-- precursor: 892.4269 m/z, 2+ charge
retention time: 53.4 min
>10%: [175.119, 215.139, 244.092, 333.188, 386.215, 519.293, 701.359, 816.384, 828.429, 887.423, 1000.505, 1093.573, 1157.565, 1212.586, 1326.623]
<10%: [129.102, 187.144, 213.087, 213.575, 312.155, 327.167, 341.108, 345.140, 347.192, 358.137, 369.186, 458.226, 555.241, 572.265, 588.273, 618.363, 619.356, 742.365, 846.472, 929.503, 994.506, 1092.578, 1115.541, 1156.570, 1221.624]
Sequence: LTDQNPDIADLSDPNR, probability 0.99
Calculated monoisotopic mass: 1782.8384 Da
Intensity explained: 71%
Bonds covered: 11 of 15
Precursor neutral mass: 1782.839 Da
Fragment ions: y1 (175.119); a2 (187.144); internal-PD (213.087); b2 (215.139); internal-DQ (244.092); b3-18 (312.155); internal-TDQ (345.140); internal-DQN (358.137); y3-17 (369.186); y3 (386.215); b4 (458.226); b5-17 (555.241); b5 (572.265); y5 (588.273); y6 (701.359); y7 (816.384); y8 (887.423); y9 (1000.505); y10 (1115.541); y11 (1212.586); y12 (1326.623)

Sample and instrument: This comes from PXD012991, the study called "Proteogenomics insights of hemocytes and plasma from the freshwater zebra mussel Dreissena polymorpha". The material is from Dreissena polymorpha. The protease used was trypsin. Mass spectrometer used: Q Exactive.